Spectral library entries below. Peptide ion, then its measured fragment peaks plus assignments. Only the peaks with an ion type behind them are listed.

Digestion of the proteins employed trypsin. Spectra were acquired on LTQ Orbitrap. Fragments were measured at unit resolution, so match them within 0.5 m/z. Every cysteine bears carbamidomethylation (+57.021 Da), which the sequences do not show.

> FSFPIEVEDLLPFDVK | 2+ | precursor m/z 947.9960
605.47 100 y5
606.43 28 y5 iso1
718.47 31 y6
719.62 7 y6 iso1
721.26 4 b6
757.51 27 y13²⁺
802.44 7 b7-H2O
820.47 3 b7
831.21 36 y14²⁺
939.23 20 parent-H2O²⁺
1057.59 8 y9-H2O
1064.52 5 b9
1075.73 14 y9
1174.62 10 y10
1175.81 4 y10 iso1
1177.33 11 b10
1178.34 3 b10 iso1
1290.77 31 b11
1291.61 19 b11 iso1
1303.65 7 y11
1304.79 5 y11 iso1
1513.88 14 y13
1534.98 7 b13
1649.66 18 b14
1650.66 21 b14 iso1
1748.10 4 y15
Estimated probability: 0.99

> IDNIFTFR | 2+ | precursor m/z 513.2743
175.12 4 y1
229.14 5 b2
322.32 6 y2
343.30 7 b3
423.38 19 y3
428.30 20 a4
438.29 6 b4-H2O
456.25 32 b4
504.43 100 parent-H2O²⁺
570.36 95 y4
603.47 10 b5
797.54 32 y6
912.48 6 y7
Estimated probability: 0.99

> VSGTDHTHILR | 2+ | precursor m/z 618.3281
288.17 6 y2
401.34 5 y3
460.17 4 b5
516.59 9 y9-H2O²⁺
525.56 12 y9²⁺
538.55 6 y4
539.53 3 y4 iso1
569.11 18 y10²⁺
609.32 100 parent-H2O²⁺
639.36 8 y5
680.37 3 b7-H2O
698.42 2 b7
776.58 19 y6
777.77 7 y6 iso1
835.49 4 b8
891.48 3 y7
948.48 4 b9
949.63 3 b9 iso1
1061.72 6 b10
1062.58 4 b10 iso1
Estimated probability: 0.99

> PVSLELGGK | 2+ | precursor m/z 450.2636
197.15 12 b2
252.17 7 y5²⁺
284.23 2 b3
374.22 6 y4
441.24 46 parent-H2O²⁺
503.35 5 y5
526.35 2 b5
616.40 5 y6
703.49 100 y7
704.44 19 y7 iso1
802.55 6 y8
803.42 1 y8 iso1
Estimated probability: 0.90